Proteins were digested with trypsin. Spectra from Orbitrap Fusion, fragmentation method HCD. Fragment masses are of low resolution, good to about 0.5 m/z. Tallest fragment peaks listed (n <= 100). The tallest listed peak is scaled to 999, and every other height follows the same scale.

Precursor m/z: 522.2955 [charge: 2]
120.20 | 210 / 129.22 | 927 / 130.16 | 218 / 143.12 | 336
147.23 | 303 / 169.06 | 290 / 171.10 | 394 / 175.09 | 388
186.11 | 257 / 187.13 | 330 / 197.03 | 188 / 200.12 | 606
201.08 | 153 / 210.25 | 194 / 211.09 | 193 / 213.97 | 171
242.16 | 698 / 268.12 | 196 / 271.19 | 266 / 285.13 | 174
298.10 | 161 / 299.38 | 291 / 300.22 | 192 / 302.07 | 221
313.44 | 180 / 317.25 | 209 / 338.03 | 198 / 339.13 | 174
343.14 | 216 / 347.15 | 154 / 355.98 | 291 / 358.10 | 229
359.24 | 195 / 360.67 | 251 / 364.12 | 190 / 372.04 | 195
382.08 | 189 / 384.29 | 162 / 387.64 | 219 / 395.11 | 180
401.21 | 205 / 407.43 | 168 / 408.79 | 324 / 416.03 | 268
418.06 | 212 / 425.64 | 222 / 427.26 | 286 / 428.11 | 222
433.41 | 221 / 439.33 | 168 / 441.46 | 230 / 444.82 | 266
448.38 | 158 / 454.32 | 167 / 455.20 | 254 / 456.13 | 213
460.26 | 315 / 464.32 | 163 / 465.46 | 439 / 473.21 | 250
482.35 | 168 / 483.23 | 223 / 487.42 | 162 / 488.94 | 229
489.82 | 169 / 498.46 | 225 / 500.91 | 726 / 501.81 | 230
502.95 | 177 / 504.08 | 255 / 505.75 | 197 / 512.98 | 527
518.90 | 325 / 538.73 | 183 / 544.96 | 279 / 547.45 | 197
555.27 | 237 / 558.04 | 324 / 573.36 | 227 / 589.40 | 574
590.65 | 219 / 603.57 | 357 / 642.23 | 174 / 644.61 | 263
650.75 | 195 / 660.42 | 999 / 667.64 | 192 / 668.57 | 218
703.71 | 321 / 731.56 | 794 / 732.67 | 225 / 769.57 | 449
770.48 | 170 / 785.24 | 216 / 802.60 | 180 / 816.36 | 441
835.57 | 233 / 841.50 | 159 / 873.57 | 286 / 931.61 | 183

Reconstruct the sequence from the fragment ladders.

Given a precursor m/z of 522.2955 and a charge of 2+, the neutral mass equals 1042.576 Da.

Reading the y ions from the C-terminus, with water plus a proton (19.018) as the start:
y1 175.09: +156.07 = R
y3 359.24: +184.15 = a mass that would fit A + L/I, or P + S
y4 460.26: +101.02 = T
y5 589.40: +129.14 = E
y6 660.42: +71.02 = A
y7 731.56: +71.14 = A
y8 802.60: +71.04 = A
y9 873.57: +70.97 = A
Gap between the last y ion and the whole peptide (MH+): 170.01 = a mass that would fit A + V, or G + L/I

For the b series, read from the N-terminus and start from a proton (1.007):
b2 171.10: +170.09 = a mass that would fit A + V, or G + L/I
b3 242.16: +71.06 = A
b5 384.29: +142.13 = a mass that would fit A + A
b6 455.20: +70.91 = A

Partial sequence: (170.09 Da)AAAAET(184.15 Da)R.

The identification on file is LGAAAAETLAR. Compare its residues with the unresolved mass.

LG accounts for the 170.09 gap (calc. 170.106).
LA accounts for the 184.15 gap (calc. 184.121).
The whole peptide comes to 1042.577 Da, against 1042.576 measured.

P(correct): 0.99
Fragment ions: 143.12 (a_2), 171.10 (b_2), 175.09 (y_1), 242.16 (b_3), 359.24 (y_3), 384.29 (b_5), 455.20 (b_6), 460.26 (y_4), 512.98 (precursor-H2O++), 589.40 (y_5), 660.42 (y_6), 731.56 (y_7), 732.67 (y_7 isotope), 802.60 (y_8), 873.57 (y_9)